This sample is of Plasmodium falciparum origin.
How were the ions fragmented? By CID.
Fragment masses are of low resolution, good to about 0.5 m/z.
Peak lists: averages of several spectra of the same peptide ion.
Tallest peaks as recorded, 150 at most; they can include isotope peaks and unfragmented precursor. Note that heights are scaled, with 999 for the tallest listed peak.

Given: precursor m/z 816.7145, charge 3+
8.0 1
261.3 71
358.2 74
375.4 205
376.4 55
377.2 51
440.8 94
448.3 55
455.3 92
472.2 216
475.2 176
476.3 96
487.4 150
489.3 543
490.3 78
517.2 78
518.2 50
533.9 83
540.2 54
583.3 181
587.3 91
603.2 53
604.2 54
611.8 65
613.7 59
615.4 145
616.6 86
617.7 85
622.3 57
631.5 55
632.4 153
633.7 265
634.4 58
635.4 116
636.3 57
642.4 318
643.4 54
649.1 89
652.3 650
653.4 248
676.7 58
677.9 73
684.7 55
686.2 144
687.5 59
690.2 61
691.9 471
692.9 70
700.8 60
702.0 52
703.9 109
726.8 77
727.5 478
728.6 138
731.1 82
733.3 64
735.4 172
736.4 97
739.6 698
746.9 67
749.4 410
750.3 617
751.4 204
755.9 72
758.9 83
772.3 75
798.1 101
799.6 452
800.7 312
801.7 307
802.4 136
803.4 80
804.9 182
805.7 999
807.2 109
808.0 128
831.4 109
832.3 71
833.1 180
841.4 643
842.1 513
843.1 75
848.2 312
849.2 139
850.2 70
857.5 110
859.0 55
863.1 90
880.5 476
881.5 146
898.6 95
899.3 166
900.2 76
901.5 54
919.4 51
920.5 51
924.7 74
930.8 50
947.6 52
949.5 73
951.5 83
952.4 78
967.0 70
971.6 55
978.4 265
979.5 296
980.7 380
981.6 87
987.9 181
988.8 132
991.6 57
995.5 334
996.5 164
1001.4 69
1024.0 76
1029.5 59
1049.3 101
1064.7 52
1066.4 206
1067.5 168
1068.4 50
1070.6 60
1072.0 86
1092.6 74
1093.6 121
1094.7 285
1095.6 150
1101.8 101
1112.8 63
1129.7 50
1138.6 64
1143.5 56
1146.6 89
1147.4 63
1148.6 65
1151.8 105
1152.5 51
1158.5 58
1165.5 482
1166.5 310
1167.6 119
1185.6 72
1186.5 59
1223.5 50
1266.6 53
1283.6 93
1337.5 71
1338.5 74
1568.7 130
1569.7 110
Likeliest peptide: VFNNPYLFAVGDC(cam)AIDYNNNK (confidence 99%)
Mods: carbamidomethylation on C13
Theoretical neutral mass: 2447.1216 Da
Backbone bonds with an ion: 14 of 20
Order not fixed by the main ion series: V1-F2, P5-Y6, L7-F8, D12-C13
Assigned peaks:
y2 261.3
y3-NH3 358.2
y7++ 440.8
y4-NH3 472.2
b4 475.2
y4 489.3
y4 13C 490.3
b9++ 533.9
b10++ 583.3
b11++ 611.8
y10++ 613.7
y11++ 642.4
y5 652.3
y5 13C 653.4
y12++ 691.9
y13++ 727.5
b6 735.4
b6 13C 736.4
b13++ 749.4
y6-NH3 750.3
y6-NH3 13C 751.4
b7-NH3 831.4
b7-NH3 13C 832.3
b15++ 841.4
y15++ 857.5
y7 880.5
y7 13C 881.5
y8 951.5
b8-NH3 or y17-H2O++ 978.4
b17++ 980.7
y17++ 987.9
b8 995.5
b8 13C 996.5
b9 1066.4
b9 13C 1067.5
b19++ 1094.7
y19++ 1101.8
b10-NH3 1148.6
b20++ 1151.8
b10 1165.5
b10 13C 1166.5
y11 1283.6
b14 1568.7
b14 13C 1569.7